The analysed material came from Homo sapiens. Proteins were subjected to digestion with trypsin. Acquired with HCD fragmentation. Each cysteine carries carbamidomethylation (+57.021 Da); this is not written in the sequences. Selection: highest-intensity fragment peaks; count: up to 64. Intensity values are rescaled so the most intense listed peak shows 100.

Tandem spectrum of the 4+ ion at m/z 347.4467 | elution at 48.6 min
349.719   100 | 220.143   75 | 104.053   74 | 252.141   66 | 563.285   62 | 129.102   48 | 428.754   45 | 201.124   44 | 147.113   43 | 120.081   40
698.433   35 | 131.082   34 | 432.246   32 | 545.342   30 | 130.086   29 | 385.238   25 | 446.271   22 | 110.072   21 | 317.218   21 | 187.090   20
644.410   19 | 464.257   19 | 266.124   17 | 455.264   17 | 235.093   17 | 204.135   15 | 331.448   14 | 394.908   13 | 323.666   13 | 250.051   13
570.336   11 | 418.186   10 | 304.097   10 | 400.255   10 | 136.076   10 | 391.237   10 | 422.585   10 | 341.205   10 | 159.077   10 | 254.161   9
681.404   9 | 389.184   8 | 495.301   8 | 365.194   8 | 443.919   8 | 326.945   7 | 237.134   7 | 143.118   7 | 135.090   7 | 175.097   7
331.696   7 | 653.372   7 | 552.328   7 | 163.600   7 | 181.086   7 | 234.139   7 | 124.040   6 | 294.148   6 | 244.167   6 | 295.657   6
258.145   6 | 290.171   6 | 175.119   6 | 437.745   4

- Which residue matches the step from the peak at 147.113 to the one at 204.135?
  That is a gap of 57.022, so it matches glycine (G) (residue mass 57.021).

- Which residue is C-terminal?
  The residue is lysine (K).

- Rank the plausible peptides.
  GM(ox)RGLSAPRIQGK
P(correct): 0.99

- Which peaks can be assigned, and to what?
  [(104.053, "immonium M"), (129.102, "y1-18"), (130.086, "y1-17"), (147.113, "y1"), (181.086, "b3^2"), (204.135, "y2"), (258.145, "internal GLS"), (331.448, "precursor-64^4"), (331.696, "precursor-64^4 isotope"), (341.205, "y6-17^2"), (349.719, "y6^2"), (385.238, "y7^2"), (394.908, "y11^3"), (418.186, "b4"), (428.754, "y8^2"), (443.919, "y12^3"), (495.301, "internal PRIQ"), (552.328, "internal PRIQG"), (681.404, "y6-17"), (698.433, "y6")]

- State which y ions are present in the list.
  y1, y2, y6, y7, y8, y11 and y12.

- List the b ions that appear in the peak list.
  b3 and b4.

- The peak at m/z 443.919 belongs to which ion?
  Ion: y12^3. m/z: 443.919. Corresponds to the last 12 residues (MRGLSAPRIQGK), charge 3+.